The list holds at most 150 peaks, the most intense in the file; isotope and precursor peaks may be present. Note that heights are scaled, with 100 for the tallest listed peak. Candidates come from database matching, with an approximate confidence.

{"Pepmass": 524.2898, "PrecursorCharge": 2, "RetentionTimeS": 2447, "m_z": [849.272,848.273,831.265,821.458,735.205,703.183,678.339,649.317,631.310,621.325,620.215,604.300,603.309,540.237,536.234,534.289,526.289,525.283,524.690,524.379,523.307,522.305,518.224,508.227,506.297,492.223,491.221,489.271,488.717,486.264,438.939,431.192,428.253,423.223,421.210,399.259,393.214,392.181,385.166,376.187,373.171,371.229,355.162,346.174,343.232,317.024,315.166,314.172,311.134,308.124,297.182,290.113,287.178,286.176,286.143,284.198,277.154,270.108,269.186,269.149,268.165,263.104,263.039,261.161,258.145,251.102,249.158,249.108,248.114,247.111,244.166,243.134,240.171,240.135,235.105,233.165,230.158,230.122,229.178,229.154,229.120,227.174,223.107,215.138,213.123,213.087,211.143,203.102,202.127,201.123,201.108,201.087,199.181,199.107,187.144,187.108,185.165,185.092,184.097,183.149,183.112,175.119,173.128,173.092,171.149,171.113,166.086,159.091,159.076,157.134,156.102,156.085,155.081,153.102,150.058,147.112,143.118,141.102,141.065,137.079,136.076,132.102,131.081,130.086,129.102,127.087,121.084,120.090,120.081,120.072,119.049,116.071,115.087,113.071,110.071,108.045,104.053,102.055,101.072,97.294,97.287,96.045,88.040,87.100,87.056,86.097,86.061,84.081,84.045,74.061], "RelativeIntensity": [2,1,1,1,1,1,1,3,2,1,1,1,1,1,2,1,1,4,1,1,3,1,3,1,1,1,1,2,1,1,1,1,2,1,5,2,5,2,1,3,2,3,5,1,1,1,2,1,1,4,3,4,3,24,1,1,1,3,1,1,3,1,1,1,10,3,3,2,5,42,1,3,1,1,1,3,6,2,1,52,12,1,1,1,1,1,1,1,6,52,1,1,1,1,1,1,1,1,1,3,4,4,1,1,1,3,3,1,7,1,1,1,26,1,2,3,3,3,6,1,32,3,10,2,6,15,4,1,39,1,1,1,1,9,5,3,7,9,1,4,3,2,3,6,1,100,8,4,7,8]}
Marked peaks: 132.102 = y1 +L; 229.154 = y2 +P; 286.176 = y3 +G; 399.259 = y4 +I; 229.120 = b2 +DL; 392.181 = b3 +Y; 536.234 = b5 +SG; 649.317 = b6 +L; 211.143 = y2-18; 268.165 = y3-18; 518.224 = b5-18; 631.310 = b6-18; 88.040 = a1; 201.123 = a2; 621.325 = a6; 127.087 = int(GP-28); 143.118 = int(GL-28); 155.081 = int(GP); 171.113 = int(GL); 199.181 = int(LI-28); 223.107 = int(YS-28); 227.174 = int(LI); 240.135 = int(SGL-18); 249.158 = int(LY-28); 251.102 = int(YS); 258.145 = int(SGL); 277.154 = int(LY); 284.198 = int(GLI); 290.113 = int(YSG-18); 308.124 = int(YSG); 371.229 = int(SGLI); 421.210 = int(LYSG); 86.097 = imm(L/I); 136.076 = imm(Y); 87.100 = imm(L/I) M+1; 137.079 = imm(Y) M+1; 156.085 = int(GP) M+1; 202.127 = a2 M+1; 230.122 = b2 M+1; 230.158 = y2 M+1; 287.178 = y3 M+1
Potential peptides:
1) DLYSGLIGPL: very high
Modifications: none
Chemical formula: C49H78N10O15
Theoretical neutral mass: 1046.5648 Da
Precursor error: +0.2 ppm
Source protein: Ceruloplasmin (CP, P00450)
Protein positions: 888-897
Protein's organism: Homo sapiens
Precursor neutral mass: 1046.565 Da
Residues the ladder does not order: D1-L2, S4-G5

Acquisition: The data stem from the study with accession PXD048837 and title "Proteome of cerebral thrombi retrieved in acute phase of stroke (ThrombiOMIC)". Biological source: Homo sapiens. Experimental condition: material: cerebral thrombus; clinical group: acute ischemic stroke with large vessel occlusion; treatment: mechanical thrombectomy; extract: gel portion 130-40 kDa, in-gel tryptic digest. The protease used was trypsin. Spectra were recorded on Q Exactive using HCD fragmentation.